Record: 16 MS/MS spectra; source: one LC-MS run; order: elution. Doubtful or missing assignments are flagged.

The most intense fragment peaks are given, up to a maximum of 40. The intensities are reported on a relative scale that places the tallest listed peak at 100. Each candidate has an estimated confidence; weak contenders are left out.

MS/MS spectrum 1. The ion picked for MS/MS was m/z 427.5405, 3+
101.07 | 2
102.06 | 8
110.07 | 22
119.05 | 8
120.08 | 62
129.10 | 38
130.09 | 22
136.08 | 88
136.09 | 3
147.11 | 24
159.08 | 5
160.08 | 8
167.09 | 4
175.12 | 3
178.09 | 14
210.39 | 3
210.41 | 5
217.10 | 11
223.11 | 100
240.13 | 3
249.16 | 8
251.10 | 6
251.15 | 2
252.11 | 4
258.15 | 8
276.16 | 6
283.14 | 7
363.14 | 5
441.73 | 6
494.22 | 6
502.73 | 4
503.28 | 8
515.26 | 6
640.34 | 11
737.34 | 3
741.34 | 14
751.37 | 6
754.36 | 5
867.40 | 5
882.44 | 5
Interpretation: SYFNQHNIEK as its M+1 isotope
How sure: confident, 99%
Theoretical neutral mass: 1278.5993 Da
Protein: Isochorismatase (CD630_14010, Q18BR6)
Taxon: Clostridioides difficile
Precursor neutral mass: 1279.600 Da (M+1 peak)
Assigned peaks: 101.07 = imm Q; 102.06 = imm E; 110.07 = imm H; 120.08 = imm F; 129.10 = y1-H2O; 130.09 = y1-NH3; 136.08 = imm Y; 147.11 = y1; 223.11 = a2; 251.10 = b2; 252.11 = HN internal; 258.15 = y2-H2O; 276.16 = y2; 441.73 = y7++; 494.22 = b8-NH3++; 502.73 = b8++; 503.28 = y4; 515.26 = y8++; 640.34 = y5; 751.37 = y6-NH3; 882.44 = y7

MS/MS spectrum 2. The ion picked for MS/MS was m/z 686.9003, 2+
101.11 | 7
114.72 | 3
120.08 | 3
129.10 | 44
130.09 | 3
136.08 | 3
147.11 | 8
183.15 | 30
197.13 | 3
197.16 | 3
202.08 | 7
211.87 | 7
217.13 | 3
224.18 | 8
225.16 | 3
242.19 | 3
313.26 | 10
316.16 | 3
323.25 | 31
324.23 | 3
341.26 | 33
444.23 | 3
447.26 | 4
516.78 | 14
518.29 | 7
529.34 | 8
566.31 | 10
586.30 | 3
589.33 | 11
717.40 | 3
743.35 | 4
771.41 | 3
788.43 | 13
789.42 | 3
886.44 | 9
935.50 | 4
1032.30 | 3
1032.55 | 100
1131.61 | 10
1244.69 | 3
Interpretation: KLVPFAQAAK(+57.02)DK
How sure: likely, 65%
Competing matches: KLVPFAQAAKD(+57.02)K [unlikely, 10%]
Same sequence; the site is what is uncertain.
Precursor neutral mass: 1371.786 Da
Assigned peaks (top candidate): 101.11 = a1; 120.08 = imm F; 129.10 = y1-H2O; 130.09 = y1-NH3; 147.11 = y1; 197.13 = VP internal; 224.18 = b2-H2O; 225.16 = b2-NH3; 242.19 = b2; 313.26 = a3; 316.16 = PFA internal; 323.25 = b3-H2O; 324.23 = b3-NH3; 341.26 = b3; 444.23 = PFAQ internal; 447.26 = y3; 516.78 = y9++; 518.29 = y4; 566.31 = y10++; 586.30 = PFAQAA internal; 589.33 = y5; 717.40 = y6; 771.41 = y7-NH3; 788.43 = y7; 935.50 = y8; 1032.55 = y9; 1131.61 = y10; 1244.69 = y11

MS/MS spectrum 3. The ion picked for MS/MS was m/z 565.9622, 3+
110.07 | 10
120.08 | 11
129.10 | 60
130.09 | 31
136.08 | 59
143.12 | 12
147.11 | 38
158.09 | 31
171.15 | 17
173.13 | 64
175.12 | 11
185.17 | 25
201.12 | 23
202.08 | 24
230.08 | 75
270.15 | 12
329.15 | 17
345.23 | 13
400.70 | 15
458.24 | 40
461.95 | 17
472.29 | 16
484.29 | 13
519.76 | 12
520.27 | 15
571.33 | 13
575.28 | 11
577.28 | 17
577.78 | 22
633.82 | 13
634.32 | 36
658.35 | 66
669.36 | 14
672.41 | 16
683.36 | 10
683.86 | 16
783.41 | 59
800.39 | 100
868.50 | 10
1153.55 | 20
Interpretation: IRVN(+0.98)GQNIPQDDVAR
How sure: probable, 95%
Theoretical neutral mass: 1694.8700 Da
Protein: Dihydrofolate synthase/folylpolyglutamate synthase (folC, Q17ZZ4)
Taxon: Clostridioides difficile
Precursor neutral mass: 1694.865 Da
Assigned peaks: 158.09 = y1-NH3; 175.12 = y1; 345.23 = y3; 400.70 = y7++; 484.29 = b4; 575.28 = y5; 669.36 = b6; 783.41 = b7; 800.39 = y7

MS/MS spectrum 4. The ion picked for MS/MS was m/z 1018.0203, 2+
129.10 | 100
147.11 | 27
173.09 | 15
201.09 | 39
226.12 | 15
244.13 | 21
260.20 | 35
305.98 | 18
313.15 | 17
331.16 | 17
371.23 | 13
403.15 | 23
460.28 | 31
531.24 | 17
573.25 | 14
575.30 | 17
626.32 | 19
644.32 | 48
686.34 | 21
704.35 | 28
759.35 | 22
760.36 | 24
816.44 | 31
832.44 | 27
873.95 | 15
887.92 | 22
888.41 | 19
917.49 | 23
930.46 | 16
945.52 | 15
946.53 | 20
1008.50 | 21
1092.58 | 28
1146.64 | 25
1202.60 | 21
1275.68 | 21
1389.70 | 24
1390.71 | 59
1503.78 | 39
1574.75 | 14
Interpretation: AESDKIDESLLKEDAEIK as its M+2 isotope
How sure: confident, 99%
Theoretical neutral mass: 2032.0212 Da
Protein: Glycine--tRNA ligase beta subunit (glyS, Q182B8)
Taxon: Clostridioides difficile
Precursor neutral mass: 2034.026 Da (M+2 peak)
Assigned peaks: 129.10 = y1-H2O; 147.11 = y1; 173.09 = a2; 201.09 = b2; 244.13 = DK internal; 260.20 = y2; 313.15 = SDK-H2O internal; 331.16 = SDK internal; 371.23 = y3-H2O; 403.15 = b4; 460.28 = y4; 531.24 = b5; 575.30 = y5; 626.32 = b6-H2O; 644.32 = b6; 686.34 = y6-H2O; 704.35 = y6; 759.35 = b7; 760.36 = b7 isotope; 832.44 = y7; 945.52 = y8; 946.53 = y8 isotope; 1008.50 = parent-NH3++; 1389.70 = y12

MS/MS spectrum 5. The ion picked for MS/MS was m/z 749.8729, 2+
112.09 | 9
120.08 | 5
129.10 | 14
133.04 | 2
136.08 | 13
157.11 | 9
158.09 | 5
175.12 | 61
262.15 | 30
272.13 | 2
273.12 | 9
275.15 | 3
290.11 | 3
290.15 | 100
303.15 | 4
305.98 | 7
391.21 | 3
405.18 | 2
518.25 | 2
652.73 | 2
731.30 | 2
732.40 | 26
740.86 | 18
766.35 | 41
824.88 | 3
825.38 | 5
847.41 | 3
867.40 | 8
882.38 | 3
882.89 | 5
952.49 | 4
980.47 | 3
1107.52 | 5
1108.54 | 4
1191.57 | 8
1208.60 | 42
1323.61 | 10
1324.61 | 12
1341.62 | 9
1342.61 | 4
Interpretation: RYAPYDTILDDR as its M+1 isotope
How sure: confident, 99%
Theoretical neutral mass: 1496.7260 Da
Protein: Histidinol-phosphatase (CD630_10690, Q18AS0)
Taxon: Clostridioides difficile
Precursor neutral mass: 1497.731 Da (M+1 peak)
Assigned peaks: 112.09 = imm R-NH3; 136.08 = imm Y; 157.11 = y1-H2O; 158.09 = y1-NH3; 175.12 = y1; 272.13 = y2-H2O; 273.12 = y2-NH3; 290.15 = y2; 303.15 = b2-NH3; 391.21 = b3; 518.25 = y4; 732.40 = y6; 740.86 = parent-NH3++; 766.35 = b6; 847.41 = y7; 867.40 = b7; 952.49 = a8; 980.47 = b8; 1107.52 = y9; 1191.57 = b10-NH3; 1208.60 = b10; 1323.61 = b11; 1324.61 = y11-NH3; 1341.62 = y11

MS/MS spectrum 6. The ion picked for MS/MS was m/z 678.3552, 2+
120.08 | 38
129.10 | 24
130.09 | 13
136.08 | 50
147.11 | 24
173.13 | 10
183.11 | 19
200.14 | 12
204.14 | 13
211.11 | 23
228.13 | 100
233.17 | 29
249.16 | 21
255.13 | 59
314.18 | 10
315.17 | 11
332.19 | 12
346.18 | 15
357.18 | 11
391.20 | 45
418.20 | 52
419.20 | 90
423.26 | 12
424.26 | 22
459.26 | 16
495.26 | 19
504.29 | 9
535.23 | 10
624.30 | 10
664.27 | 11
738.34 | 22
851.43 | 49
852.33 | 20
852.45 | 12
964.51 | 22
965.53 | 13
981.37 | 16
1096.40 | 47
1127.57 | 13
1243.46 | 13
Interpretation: LNYIINEYQGK as its M+1 isotope
How sure: confident, 99%
Theoretical neutral mass: 1353.6929 Da
Protein: D-alanine--D-alanyl carrier protein ligase (dltA, Q183T6)
Taxon: Clostridioides difficile
Precursor neutral mass: 1354.696 Da (M+1 peak)
Assigned peaks: 129.10 = y1-H2O; 130.09 = y1-NH3; 136.08 = imm Y; 147.11 = y1; 200.14 = a2; 204.14 = y2; 211.11 = b2-NH3; 228.13 = b2; 314.18 = y3-H2O; 315.17 = y3-NH3; 332.19 = y3; 357.18 = INE internal; 391.20 = b3; 495.26 = y4; 504.29 = b4; 624.30 = y5; 738.34 = y6; 851.43 = y7; 964.51 = y8; 1127.57 = y9

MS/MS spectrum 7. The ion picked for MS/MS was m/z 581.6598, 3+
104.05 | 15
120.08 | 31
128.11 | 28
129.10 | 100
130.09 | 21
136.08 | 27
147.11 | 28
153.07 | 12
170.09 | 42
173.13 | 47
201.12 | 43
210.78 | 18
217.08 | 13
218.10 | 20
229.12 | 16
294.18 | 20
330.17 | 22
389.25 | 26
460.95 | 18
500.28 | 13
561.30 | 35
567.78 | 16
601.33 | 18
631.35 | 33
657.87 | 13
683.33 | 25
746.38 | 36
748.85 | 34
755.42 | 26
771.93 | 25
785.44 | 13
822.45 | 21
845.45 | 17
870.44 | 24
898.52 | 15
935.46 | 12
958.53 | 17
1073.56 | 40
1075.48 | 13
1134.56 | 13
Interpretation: VTDLLKDLVDNQGK(+57.02)K
How sure: likely, 75%
Precursor neutral mass: 1741.958 Da
Assigned peaks: 129.10 = y1-H2O; 130.09 = y1-NH3; 147.11 = y1; 173.13 = a2; 201.12 = b2; 217.08 = TD internal; 229.12 = DL internal; 330.17 = TDL internal; 389.25 = y3; 500.28 = y4-NH3; 601.33 = y10++; 631.35 = y5; 657.87 = y11++; 746.38 = y6; 771.93 = y13++; 785.44 = b7; 822.45 = y14++; 845.45 = y7; 898.52 = b8; 958.53 = y8; 1073.56 = y9

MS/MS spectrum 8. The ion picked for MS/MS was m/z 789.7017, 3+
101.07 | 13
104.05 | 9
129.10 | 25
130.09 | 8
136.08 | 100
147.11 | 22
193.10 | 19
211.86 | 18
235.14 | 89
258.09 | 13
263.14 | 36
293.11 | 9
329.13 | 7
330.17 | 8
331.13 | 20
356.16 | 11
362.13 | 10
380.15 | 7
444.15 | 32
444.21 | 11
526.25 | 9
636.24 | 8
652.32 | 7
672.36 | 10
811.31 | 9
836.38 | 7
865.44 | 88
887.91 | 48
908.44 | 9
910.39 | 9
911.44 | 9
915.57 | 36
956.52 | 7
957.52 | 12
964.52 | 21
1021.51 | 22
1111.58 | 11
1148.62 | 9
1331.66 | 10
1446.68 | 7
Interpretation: VYESLPC(+57.02)ADGYFVPNKEYSK as its M+1 isotope
How sure: probable, 90%
Theoretical neutral mass: 2365.0936 Da
Precursor neutral mass: 2366.083 Da (M+1 peak)
Assigned peaks: 129.10 = y1-H2O; 130.09 = y1-NH3; 136.08 = imm Y; 147.11 = y1; 235.14 = a2; 258.09 = PC(+57.02) internal; 263.14 = b2; 293.11 = YE internal; 329.13 = PC(+57.02)A internal; 330.17 = ESL internal; 362.13 = YES-H2O internal; 380.15 = YES internal; 444.15 = PC(+57.02)AD internal; 526.25 = y4; 865.44 = y7; 887.91 = y15++; 964.52 = y8; 1111.58 = y9; 1331.66 = y11; 1446.68 = y12

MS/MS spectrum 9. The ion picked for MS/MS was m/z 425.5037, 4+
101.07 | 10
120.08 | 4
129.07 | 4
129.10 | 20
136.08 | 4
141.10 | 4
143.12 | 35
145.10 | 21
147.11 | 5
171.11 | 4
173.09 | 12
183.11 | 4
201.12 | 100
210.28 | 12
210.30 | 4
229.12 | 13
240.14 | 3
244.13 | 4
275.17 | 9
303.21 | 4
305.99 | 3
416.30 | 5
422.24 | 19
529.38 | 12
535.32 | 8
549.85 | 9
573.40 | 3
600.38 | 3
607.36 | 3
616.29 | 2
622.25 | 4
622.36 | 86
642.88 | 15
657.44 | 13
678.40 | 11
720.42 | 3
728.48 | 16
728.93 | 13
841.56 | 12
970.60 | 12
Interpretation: AGITAADKEIAQLLRK as its M+1 isotope
How sure: confident, 99%
Theoretical neutral mass: 1696.9836 Da
Protein: GTPase Der (der, Q182W6)
Taxon: Clostridioides difficile
Precursor neutral mass: 1697.986 Da (M+1 peak)
Assigned peaks: 101.07 = a2; 129.07 = b2; 129.10 = y1-H2O; 147.11 = y1; 244.13 = TAA internal; 303.21 = y2; 416.30 = y3; 529.38 = y4; 549.85 = y9++; 607.36 = y10++; 642.88 = y11++; 657.44 = y5; 678.40 = y12++; 720.42 = y13-NH3++; 728.48 = y6; 728.93 = y13++; 841.56 = y7; 970.60 = y8

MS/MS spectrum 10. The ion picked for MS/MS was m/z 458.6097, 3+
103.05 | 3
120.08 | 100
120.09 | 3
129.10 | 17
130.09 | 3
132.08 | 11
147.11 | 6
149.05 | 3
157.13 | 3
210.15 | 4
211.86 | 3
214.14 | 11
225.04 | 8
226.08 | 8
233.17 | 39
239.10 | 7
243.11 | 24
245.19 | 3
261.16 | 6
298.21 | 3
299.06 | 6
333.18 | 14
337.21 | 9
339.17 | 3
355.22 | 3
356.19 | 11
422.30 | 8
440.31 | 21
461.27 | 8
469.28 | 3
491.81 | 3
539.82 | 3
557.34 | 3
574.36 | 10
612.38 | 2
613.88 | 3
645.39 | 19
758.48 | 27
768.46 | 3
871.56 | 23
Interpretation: FLNQLLALKGEK
How sure: confident, 99%
Theoretical neutral mass: 1372.8078 Da
Protein: Peroxiredoxin (cotE, Q18BV5)
Taxon: Clostridioides difficile
Precursor neutral mass: 1372.807 Da
Assigned peaks: 120.08 = imm F; 129.10 = y1-H2O; 130.09 = y1-NH3; 147.11 = y1; 233.17 = a2; 243.11 = NQ internal; 261.16 = b2; 298.21 = LLA internal; 333.18 = y3; 356.19 = LNQ internal; 461.27 = y4; 469.28 = LNQL internal; 557.34 = y10++; 574.36 = y5; 613.88 = y11++; 645.39 = y6; 758.48 = y7; 871.56 = y8

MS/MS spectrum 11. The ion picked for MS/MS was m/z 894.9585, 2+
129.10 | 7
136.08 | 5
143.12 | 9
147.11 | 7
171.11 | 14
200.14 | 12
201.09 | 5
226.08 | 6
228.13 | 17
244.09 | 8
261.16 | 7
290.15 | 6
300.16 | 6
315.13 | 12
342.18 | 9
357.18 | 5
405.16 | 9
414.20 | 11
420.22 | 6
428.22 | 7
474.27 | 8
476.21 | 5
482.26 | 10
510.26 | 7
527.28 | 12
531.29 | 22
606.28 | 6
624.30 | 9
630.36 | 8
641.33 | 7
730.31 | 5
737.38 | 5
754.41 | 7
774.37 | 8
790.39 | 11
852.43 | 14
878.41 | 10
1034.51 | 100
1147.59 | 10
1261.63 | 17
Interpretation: VAENINIPFC(+57.02)VGGGVNK as its M+1 isotope
How sure: confident, 99%
Theoretical neutral mass: 1786.9036 Da
Protein: Imidazole glycerol phosphate synthase subunit HisF (hisF, Q18C74)
Taxon: Clostridioides difficile
Precursor neutral mass: 1787.902 Da (M+1 peak)
Assigned peaks: 129.10 = y1-H2O; 143.12 = a2; 147.11 = y1; 171.11 = b2; 200.14 = NI-CO internal; 201.09 = AE internal; 226.08 = EN-H2O internal; 228.13 = NI internal; 244.09 = EN internal; 261.16 = y2; 300.16 = b3; 315.13 = AEN internal; 342.18 = NIN internal; 357.18 = ENI internal; 405.16 = PFC(+57.02) internal; 414.20 = b4; 428.22 = AENI internal; 474.27 = y5; 510.26 = b5-NH3; 527.28 = b5; 531.29 = y6; 624.30 = b6-NH3; 630.36 = y7; 641.33 = b6; 737.38 = b7-NH3; 754.41 = b7; 790.39 = y8; 1034.51 = y10; 1147.59 = y11; 1261.63 = y12

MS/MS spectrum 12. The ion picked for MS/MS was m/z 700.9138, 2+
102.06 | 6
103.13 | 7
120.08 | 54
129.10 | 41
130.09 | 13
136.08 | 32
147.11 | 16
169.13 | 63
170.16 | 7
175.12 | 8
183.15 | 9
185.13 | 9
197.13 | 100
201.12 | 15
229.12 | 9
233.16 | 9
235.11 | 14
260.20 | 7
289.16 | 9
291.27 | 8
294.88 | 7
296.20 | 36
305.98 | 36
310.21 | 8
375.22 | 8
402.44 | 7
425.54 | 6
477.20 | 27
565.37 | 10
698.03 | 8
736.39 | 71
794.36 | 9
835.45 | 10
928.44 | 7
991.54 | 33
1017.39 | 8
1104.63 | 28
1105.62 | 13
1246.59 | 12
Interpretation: VPVIGVVPYTDIK as its M+1 isotope
How sure: confident, 99%
Theoretical neutral mass: 1398.8123 Da
Protein: Cobyric acid synthase (cobQ, Q180T4)
Taxon: Clostridioides difficile
Precursor neutral mass: 1399.813 Da (M+1 peak)
Assigned peaks: 129.10 = y1-H2O; 130.09 = y1-NH3; 136.08 = imm Y; 147.11 = y1; 169.13 = a2; 197.13 = b2; 201.12 = DI-CO internal; 229.12 = DI internal; 260.20 = y2; 296.20 = b3; 310.21 = PVI internal; 375.22 = y3; 477.20 = PYTD internal; 565.37 = b6; 736.39 = y6; 835.45 = y7; 991.54 = y9; 1104.63 = y10

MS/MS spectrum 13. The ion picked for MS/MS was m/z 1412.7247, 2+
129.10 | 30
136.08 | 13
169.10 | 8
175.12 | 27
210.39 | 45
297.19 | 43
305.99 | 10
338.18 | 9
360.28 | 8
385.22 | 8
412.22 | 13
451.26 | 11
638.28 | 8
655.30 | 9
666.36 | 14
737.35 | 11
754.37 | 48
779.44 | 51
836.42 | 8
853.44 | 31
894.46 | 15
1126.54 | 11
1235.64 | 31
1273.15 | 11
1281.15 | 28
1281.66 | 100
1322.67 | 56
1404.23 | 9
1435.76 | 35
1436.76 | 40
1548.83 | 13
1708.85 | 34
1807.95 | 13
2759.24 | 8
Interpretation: YVPAKDENVVC(+57.02)IISGGNIDINTLYR as its M+1 isotope
How sure: confident, 98%
Theoretical neutral mass: 2822.4273 Da
Protein: L-threonine dehydratase catabolic TdcB (tdcB, Q182J9)
Taxon: Clostridioides difficile
Precursor neutral mass: 2823.435 Da (M+1 peak)
Assigned peaks: 136.08 = imm Y; 169.10 = PA internal; 175.12 = y1; 297.19 = PAK internal; 338.18 = y2; 412.22 = PAKD internal; 451.26 = y3; 666.36 = y5; 779.44 = y6; 894.46 = y7; 1235.64 = y11; 1281.15 = y23++; 1281.66 = y23++ isotope; 1322.67 = y12; 1435.76 = y13; 1436.76 = y13 isotope; 1548.83 = y14; 1708.85 = y15; 1807.95 = y16

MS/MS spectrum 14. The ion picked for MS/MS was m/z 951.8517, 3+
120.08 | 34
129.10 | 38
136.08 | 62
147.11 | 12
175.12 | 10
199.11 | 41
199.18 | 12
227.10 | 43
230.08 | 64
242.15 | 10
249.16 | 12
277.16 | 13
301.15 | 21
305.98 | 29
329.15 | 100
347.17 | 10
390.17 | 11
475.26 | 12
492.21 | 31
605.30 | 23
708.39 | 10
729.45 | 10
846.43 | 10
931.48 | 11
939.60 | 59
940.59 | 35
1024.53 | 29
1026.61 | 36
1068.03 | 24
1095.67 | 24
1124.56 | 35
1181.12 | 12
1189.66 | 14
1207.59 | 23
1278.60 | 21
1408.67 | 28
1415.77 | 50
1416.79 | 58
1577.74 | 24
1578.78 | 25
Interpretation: LKGSPDFYLGASVTPEYSPIEVQLLK as its M+2 isotope
How sure: probable, 90%
Theoretical neutral mass: 2850.5055 Da
Protein: Methylenetetrahydrofolate reductase (metF, Q189R6)
Taxon: Clostridioides difficile
Precursor neutral mass: 2852.533 Da (M+2 peak)
Assigned peaks: 120.08 = imm F; 129.10 = y1-H2O; 136.08 = imm Y; 147.11 = y1; 242.15 = b5++; 390.17 = PEY internal; 708.39 = y12++; 729.45 = y6; 939.60 = y8; 1026.61 = y9; 1189.66 = y10; 1415.77 = y12; 1416.79 = y12 isotope

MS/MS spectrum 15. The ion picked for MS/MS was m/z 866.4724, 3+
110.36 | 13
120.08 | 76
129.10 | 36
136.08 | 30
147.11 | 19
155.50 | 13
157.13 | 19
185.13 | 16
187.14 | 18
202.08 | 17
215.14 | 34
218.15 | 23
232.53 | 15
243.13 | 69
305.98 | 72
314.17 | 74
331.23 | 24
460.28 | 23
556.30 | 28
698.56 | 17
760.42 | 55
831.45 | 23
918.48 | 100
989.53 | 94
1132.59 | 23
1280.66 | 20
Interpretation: IEAIELGKDYFITLASASNVEIAK as its M+2 isotope
How sure: confident, 99%
Theoretical neutral mass: 2594.3843 Da
Protein: Valine--tRNA ligase (valS, Q180A1)
Taxon: Clostridioides difficile
Precursor neutral mass: 2596.395 Da (M+2 peak)
Assigned peaks: 120.08 = imm F; 129.10 = y1-H2O; 136.08 = imm Y; 147.11 = y1; 157.13 = AI-CO internal; 185.13 = AI internal; 202.08 = SN internal; 215.14 = a2; 218.15 = y2; 243.13 = b2; 314.17 = b3; 331.23 = y3; 460.28 = y4; 556.30 = b5; 760.42 = y7; 831.45 = y8; 918.48 = y9; 989.53 = y10; 1132.59 = b10

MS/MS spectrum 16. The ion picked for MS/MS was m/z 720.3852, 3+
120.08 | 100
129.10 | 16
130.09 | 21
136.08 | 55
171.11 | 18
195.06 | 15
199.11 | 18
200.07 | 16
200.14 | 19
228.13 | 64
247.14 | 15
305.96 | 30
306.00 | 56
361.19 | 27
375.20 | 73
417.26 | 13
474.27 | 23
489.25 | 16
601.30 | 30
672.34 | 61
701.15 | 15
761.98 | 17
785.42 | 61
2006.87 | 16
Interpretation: INFVVPTGNFGNILAGYYAK as its M+1 isotope
How sure: probable, 90%
Theoretical neutral mass: 2157.1259 Da
Protein: Threonine synthase (thrC, Q185Q9)
Taxon: Clostridioides difficile
Precursor neutral mass: 2158.134 Da (M+1 peak)
Assigned peaks: 120.08 = imm F; 129.10 = y1-H2O; 130.09 = y1-NH3; 136.08 = imm Y; 171.11 = PT-CO internal; 199.11 = PT internal; 200.14 = a2; 228.13 = b2; 247.14 = FV internal; 361.19 = NFV internal; 375.20 = b3; 474.27 = b4; 601.30 = y5; 672.34 = y6; 785.42 = y7

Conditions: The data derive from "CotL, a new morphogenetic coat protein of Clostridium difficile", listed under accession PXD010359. The biological material was derived from Clostridioides difficile 630. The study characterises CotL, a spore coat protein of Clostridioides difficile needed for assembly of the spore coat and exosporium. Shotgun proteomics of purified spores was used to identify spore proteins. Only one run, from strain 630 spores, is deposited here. Peptides were produced with trypsin as the protease. Spectra were acquired by HCD fragmentation; the instrument was Q Exactive HF.